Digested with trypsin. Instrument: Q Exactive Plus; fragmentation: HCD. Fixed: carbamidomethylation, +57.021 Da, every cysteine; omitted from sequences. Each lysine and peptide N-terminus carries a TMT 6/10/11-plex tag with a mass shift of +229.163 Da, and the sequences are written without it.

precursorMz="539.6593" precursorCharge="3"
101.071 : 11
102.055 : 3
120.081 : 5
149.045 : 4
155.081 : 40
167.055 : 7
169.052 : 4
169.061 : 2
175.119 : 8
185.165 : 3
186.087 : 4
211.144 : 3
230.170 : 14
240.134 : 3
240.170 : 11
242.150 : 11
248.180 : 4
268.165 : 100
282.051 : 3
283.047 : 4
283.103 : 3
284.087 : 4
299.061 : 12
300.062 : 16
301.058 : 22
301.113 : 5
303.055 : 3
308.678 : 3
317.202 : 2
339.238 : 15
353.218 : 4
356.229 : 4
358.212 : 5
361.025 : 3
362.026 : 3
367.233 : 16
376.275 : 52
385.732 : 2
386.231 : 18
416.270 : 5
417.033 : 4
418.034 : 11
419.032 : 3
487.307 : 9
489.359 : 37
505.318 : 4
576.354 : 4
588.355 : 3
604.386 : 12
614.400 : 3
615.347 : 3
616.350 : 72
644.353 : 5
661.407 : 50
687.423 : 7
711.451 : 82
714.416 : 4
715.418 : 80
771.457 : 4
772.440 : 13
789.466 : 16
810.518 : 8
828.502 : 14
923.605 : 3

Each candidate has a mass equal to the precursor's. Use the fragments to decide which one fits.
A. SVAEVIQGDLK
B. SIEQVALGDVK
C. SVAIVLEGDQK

Choose A, SVAEVIQGDLK. Matches (b and y ions) = 11 for A, 2 for B and 4 for C.

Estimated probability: 99%
Marked peaks: immonium Q = 101.071, immonium E = 102.055, internal QG = 186.087, whole tag = 230.170, internal IQ = 242.150, internal QGD = 301.113, b(1) = 317.202, y(1) = 376.275, y(5)-H2O 2+ = 386.231, b(2) = 416.270, b(3) = 487.307, y(2) = 489.359, a(4) = 588.355, y(3) = 604.386, b(4) = 616.350, y(4) = 661.407, a(5) = 687.423, b(5) = 715.418, y(5)-H2O = 771.457, y(5)-NH3 = 772.440, y(5) = 789.466, b(6) = 828.502